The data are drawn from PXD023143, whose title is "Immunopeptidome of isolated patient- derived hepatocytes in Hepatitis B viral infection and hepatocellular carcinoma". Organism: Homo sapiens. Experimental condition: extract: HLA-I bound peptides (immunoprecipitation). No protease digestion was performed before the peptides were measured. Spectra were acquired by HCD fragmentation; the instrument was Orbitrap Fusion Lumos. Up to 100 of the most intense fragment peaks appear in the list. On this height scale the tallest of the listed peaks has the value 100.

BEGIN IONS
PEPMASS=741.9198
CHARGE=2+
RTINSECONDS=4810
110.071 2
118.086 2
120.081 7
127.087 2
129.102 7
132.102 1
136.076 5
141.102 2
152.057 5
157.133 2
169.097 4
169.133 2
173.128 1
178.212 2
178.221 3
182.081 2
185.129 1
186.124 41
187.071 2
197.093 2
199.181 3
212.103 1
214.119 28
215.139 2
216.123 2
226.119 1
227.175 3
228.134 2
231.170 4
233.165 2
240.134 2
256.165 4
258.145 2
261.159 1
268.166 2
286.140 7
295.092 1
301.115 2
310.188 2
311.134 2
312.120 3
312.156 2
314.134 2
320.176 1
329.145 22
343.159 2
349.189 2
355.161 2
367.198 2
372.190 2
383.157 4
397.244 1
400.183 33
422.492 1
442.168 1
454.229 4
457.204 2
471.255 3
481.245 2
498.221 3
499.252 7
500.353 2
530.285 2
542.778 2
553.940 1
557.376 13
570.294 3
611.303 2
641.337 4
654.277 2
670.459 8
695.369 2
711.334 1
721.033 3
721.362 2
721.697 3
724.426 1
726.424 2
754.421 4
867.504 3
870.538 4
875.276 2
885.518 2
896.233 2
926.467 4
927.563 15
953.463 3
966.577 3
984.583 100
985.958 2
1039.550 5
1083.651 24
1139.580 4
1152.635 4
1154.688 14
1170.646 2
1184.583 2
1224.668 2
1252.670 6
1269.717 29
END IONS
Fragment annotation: y1 +V = 118.086; y2 +L = 231.170; y4 +RL = 500.353; y5 +G = 557.376; y6 +L = 670.459; y8 +EA = 870.538; y9 +G = 927.563; y10 +G = 984.583; y11 +V = 1083.651; y12 +A = 1154.688; y13 +D = 1269.717; b2 +NV = 214.119; b3 +D = 329.145; b4 +A = 400.183; b5 +V = 499.252; b12 = 1139.580; b12++ = 570.294; b13 +L = 1252.670; y10-H2O = 966.577; b2-NH3 = 197.093; b3-H2O = 311.134; b3-NH3 = 312.120; b4-NH3 = 383.157; b5-H2O = 481.245; a2 = 186.124; a4 = 372.190; a5 = 471.255; a13 = 1224.668; int(AL-CO) = 157.133; int(AL) = 185.129; int(DA) = 187.071; int(LL-CO) = 199.181; int(LL) = 227.175; int(AVG) = 228.134; int(VDA) = 286.140; int(DAVG) = 343.159
Candidate: NVDAVGGEALGRLLV
Confidence: 99%
Calculated monoisotopic mass: 1481.8202 Da; Precursor error: +3.3 ppm; Explained intensity: 72%; Bonds covered: 12 of 14; Protein: Hemoglobin subunit delta (HBD, P02042); Protein positions: 20-34; Organism: Homo sapiens